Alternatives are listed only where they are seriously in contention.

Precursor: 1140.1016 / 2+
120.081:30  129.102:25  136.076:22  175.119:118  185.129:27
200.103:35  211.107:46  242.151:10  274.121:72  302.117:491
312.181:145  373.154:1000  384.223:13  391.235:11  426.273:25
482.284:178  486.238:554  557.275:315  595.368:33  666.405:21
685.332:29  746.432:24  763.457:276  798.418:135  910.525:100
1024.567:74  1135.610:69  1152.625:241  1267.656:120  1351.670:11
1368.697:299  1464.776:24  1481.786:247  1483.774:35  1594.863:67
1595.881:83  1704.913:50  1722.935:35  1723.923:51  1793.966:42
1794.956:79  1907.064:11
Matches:
* (fo)-C(cam)IALAQLLTDQNFPAIGIHR - 0.90
Modifications: formylation on the N-terminus and carbamidomethylation on C1
Error: -0.3 ppm
Explained intensity: 94%
Taxon: Spodoptera frugiperda
Assigned peaks: 175.119: y1, 312.181: y2, 482.284: y4, 595.368: y5, 666.405: y6, 763.457: y7, 910.525: y8, 1024.567: y9, 1152.625: y10, 1267.656: y11, 1368.697: y12, 1481.786: y13, 1594.863: y14, 1722.935: y15, 1793.966: y16, 1907.064: y17, 302.117: b2, 373.154: b3, 486.238: b4, 557.275: b5, 685.332: b6, 798.418: b7, 746.432: y7-NH3, 1135.610: y10-NH3, 1704.913: y15-H2O, 1351.670: b12-H2O, 274.121: a2, 185.129: internal-IA, 200.103: internal-AQ, 242.151: internal-QL, 384.223: internal-ALAQ, 426.273: internal-LAQL, 120.081: immonium F, 1794.956: y16 isotope

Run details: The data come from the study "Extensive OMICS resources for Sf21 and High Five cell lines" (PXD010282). Organisms in this study: Spodoptera frugiperda and Trichoplusia ni. The enzyme used for digestion was trypsin. Fragments with a clear isotope pattern were recalculated as singly charged ions.